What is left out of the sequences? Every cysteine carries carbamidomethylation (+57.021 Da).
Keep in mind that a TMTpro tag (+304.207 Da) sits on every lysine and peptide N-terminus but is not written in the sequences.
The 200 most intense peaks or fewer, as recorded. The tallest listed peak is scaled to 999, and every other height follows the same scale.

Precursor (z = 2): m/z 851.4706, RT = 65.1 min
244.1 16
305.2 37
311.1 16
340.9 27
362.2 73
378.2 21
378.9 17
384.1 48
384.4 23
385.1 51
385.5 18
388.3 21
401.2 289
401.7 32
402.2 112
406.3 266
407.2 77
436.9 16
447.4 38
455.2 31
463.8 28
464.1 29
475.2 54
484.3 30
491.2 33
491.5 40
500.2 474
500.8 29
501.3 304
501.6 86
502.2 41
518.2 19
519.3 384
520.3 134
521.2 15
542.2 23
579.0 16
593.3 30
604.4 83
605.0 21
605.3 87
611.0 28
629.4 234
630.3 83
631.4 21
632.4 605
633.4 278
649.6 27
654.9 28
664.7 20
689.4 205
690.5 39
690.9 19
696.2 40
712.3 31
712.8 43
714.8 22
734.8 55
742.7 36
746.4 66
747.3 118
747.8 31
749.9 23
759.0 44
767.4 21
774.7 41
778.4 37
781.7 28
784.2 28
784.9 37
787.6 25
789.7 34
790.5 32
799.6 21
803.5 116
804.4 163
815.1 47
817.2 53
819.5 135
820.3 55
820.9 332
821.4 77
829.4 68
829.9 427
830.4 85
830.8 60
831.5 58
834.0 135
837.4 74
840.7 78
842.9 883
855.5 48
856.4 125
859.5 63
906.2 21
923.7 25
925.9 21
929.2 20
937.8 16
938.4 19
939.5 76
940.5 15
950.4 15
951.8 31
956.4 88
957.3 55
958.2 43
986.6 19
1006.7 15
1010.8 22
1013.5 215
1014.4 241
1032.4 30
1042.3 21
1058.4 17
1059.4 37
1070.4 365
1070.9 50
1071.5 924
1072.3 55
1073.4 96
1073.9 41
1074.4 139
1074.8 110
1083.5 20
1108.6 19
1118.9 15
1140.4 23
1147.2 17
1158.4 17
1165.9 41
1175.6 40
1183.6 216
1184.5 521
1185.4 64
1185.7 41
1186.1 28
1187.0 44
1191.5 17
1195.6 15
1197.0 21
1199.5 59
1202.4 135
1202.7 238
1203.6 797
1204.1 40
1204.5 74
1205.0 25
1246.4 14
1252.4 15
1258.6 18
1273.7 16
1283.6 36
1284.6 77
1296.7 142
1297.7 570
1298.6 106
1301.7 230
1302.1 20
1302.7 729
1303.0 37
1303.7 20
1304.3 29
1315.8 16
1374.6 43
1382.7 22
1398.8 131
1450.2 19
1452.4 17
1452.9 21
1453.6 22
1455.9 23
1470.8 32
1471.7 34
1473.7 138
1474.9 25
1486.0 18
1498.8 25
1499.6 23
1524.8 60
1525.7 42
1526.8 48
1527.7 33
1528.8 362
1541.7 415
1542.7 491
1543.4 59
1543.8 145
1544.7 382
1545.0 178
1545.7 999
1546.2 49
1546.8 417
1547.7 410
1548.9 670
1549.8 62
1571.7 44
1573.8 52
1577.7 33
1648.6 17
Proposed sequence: TLLGGTPEEVPER
Conf.: 0.99
Modified residues: only the fixed ones
Formula: C68[13C]7H125N17[15N]2O25
Calculated monoisotopic mass: 1700.9270 Da
Explained intensity: 31%
Bonds covered: 10 of 12
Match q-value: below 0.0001
Annotated peaks:
* 378.2 = a1
* 401.2 = y3
* 406.3 = b1
* 407.2 = b1 isotope
* 500.2 = y4
* 519.3 = b2
* 520.3 = b2 isotope
* 604.4 = a3
* 629.4 = y5
* 630.3 = y5 isotope
* 632.4 = b3
* 633.4 = b3 isotope
* 689.4 = b4
* 690.5 = b4 isotope
* 746.4 = b5
* 819.5 = a6
* 837.4 = y7-H2O
* 842.9 = parent-H2O 2+
* 855.5 = y7
* 956.4 = y8
* 957.3 = y8 isotope
* 1013.5 = y9
* 1070.4 = y10
* 1073.4 = b8
* 1183.6 = y11
* 1184.5 = b9-H2O
* 1185.4 = b9-H2O isotope
* 1202.7 = b9
* 1283.6 = b10-H2O
* 1296.7 = y12
* 1301.7 = b10
* 1398.8 = b11

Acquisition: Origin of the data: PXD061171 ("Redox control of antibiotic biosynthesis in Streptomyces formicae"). The origin of the sample is Streptomyces formicae. The sample: material: whole-cell biomass; medium: SFM agar; time: 5 days growth. Cleavage enzyme: trypsin. Peptides were fragmented with CID and the spectra were recorded on Orbitrap Eclipse. The fragment scans are low resolution (about ±0.5 m/z).